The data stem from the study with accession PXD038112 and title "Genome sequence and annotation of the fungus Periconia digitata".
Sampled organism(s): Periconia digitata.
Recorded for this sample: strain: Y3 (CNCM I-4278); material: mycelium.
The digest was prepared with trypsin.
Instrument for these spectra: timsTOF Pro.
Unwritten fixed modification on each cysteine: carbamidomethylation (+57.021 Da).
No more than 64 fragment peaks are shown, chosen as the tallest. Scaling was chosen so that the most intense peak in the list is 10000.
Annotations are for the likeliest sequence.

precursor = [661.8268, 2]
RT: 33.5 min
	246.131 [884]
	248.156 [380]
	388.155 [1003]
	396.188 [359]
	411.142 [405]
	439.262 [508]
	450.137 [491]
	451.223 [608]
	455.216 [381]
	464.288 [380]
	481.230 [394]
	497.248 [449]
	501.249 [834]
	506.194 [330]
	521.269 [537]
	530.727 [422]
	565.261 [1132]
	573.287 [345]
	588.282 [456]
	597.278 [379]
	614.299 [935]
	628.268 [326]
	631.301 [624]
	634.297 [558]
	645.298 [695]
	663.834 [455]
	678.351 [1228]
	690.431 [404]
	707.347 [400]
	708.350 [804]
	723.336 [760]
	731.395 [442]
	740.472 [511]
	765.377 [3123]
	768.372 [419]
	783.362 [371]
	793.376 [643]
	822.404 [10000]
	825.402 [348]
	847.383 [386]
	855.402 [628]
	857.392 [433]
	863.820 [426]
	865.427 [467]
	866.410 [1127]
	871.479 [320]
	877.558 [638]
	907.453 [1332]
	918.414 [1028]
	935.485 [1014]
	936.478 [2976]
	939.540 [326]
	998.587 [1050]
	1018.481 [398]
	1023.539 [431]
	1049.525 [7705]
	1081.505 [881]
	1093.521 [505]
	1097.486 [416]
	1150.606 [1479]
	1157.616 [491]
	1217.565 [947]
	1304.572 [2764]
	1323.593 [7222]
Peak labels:
451.223  y(3) +EFR
565.261  y(4) +N
678.351  y(5) +L
765.377  y(6) +S
822.404  y(7) +G
935.485  y(8) +L
1049.525  y(9) +N
388.155  b(3) +SWN
501.249  b(4) +L
645.298  b(6) +GS
628.268  b(6)-NH3
855.402  b(8)-NH3
Match: SWNLGSLNEFR [very high]
PTMs: none | Theoretical neutral mass: 1321.6415 Da | Error: -1.9 ppm | Precursor neutral mass: 1321.639 Da | Stretches of unproven order: S1-W2, E9-R11
Likely co-fragmented peptide: EVGESIWSWTK (2+, m/z 661.32): y(2) 248.156, y(4) 521.269, y(5) 707.347, y(7) 907.453, y(9) 1093.521